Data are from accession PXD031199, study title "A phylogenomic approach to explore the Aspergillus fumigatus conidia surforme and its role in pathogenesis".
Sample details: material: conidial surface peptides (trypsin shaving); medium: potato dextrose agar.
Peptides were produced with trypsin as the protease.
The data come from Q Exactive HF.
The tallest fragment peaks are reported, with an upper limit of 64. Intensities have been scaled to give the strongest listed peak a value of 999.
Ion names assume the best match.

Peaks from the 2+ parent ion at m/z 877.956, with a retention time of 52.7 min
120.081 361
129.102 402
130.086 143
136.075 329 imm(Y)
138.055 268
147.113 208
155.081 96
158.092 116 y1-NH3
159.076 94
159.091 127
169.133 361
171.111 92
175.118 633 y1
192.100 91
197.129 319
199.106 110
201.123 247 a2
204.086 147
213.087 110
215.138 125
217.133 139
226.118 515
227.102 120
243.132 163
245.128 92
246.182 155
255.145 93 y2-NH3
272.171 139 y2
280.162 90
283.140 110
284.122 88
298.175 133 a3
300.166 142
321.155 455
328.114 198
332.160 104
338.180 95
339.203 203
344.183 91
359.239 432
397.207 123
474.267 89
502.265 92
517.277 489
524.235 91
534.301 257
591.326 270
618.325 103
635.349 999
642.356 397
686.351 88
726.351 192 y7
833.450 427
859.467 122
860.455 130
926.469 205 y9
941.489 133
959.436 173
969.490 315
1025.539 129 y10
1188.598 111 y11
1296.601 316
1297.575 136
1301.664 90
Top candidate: EVPQLYVSLGGPNEPR
Estimated probability: 80%